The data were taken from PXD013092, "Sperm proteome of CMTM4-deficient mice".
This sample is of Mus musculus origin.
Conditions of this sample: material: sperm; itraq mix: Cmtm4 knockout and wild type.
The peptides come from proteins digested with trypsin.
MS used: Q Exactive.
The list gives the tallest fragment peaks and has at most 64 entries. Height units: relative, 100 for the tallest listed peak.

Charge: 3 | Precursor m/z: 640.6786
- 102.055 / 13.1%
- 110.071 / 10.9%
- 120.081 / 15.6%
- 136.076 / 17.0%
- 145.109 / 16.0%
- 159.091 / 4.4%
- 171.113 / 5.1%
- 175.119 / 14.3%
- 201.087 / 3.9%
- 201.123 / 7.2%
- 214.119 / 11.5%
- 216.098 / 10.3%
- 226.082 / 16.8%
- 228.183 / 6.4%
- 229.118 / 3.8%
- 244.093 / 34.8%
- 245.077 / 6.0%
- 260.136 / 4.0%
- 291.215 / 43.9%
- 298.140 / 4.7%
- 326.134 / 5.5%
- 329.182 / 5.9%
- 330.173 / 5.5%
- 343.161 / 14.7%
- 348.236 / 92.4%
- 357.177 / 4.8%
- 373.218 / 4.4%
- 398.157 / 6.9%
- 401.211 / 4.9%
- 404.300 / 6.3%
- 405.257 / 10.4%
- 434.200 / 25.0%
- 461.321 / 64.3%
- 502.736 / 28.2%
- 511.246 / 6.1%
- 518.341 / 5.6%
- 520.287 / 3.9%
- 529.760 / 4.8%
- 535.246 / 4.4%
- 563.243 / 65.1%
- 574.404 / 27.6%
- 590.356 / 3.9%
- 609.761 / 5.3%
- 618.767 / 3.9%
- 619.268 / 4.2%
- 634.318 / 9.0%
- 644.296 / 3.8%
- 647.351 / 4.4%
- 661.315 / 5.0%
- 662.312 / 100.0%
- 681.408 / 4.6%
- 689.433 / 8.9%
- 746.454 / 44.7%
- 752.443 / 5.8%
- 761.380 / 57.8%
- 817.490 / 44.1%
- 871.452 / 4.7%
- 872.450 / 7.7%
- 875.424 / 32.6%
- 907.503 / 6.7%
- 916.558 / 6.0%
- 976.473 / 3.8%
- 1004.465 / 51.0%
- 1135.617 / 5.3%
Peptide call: (+144.10)-SSDEVVNEVAGDILGK(+144.10) (confidence 0.99)
Modifications: an iTRAQ 4-plex tag on the N-terminus and an iTRAQ 4-plex tag on K16
Molecular formula: C76[13C]6H138N20[15N]2O30
Theoretical neutral mass: 1919.0091 Da
Precursor mass error: +2.5 ppm
Protein: Dynein axonemal heavy chain 7 (Dnah7a, E9Q0T8)
Residues: 3744-3759
Taxon: Mus musculus
Residues the ladder does not order: S1-D3
Peak assignments:
- 102.055 / 13.1% imm(E)
- 110.071 / 10.9% ?
- 120.081 / 15.6% ?
- 136.076 / 17.0% ?
- 145.109 / 16.0% intact tag
- 159.091 / 4.4% ?
- 171.113 / 5.1% int VA
- 175.119 / 14.3% ?
- 201.087 / 3.9% ?
- 201.123 / 7.2% int EV-CO
- 214.119 / 11.5% int VN
- 216.098 / 10.3% int NE-CO
- 226.082 / 16.8% int NE-H2O
- 228.183 / 6.4% ?
- 229.118 / 3.8% int EV
- 244.093 / 34.8% int NE
- 245.077 / 6.0% int DE
- 260.136 / 4.0% ?
- 291.215 / 43.9% y(1)
- 298.140 / 4.7% ?
- 326.134 / 5.5% ?
- 329.182 / 5.9% ?
- 330.173 / 5.5% ?
- 343.161 / 14.7% int VNE
- 348.236 / 92.4% y(2)
- 357.177 / 4.8% int EVAG
- 373.218 / 4.4% ?
- 398.157 / 6.9% ?
- 401.211 / 4.9% ?
- 404.300 / 6.3% ?
- 405.257 / 10.4% ?
- 434.200 / 25.0% b(3)
- 461.321 / 64.3% y(3)
- 502.736 / 28.2% ?
- 511.246 / 6.1% ?
- 518.341 / 5.6% ?
- 520.287 / 3.9% ?
- 529.760 / 4.8% ?
- 535.246 / 4.4% a(4)
- 563.243 / 65.1% b(4)
- 574.404 / 27.6% y(4)
- 590.356 / 3.9% ?
- 609.761 / 5.3% ?
- 618.767 / 3.9% ?
- 619.268 / 4.2% ?
- 634.318 / 9.0% a(5)
- 644.296 / 3.8% b(5)-H2O
- 647.351 / 4.4% ?
- 661.315 / 5.0% ?
- 662.312 / 100.0% b(5)
- 681.408 / 4.6% ?
- 689.433 / 8.9% y(5)
- 746.454 / 44.7% y(6)
- 752.443 / 5.8% ?
- 761.380 / 57.8% b(6)
- 817.490 / 44.1% y(7)
- 871.452 / 4.7% ?
- 872.450 / 7.7% ?
- 875.424 / 32.6% b(7)
- 907.503 / 6.7% ?
- 916.558 / 6.0% y(8)
- 976.473 / 3.8% a(8)
- 1004.465 / 51.0% b(8)
- 1135.617 / 5.3% ?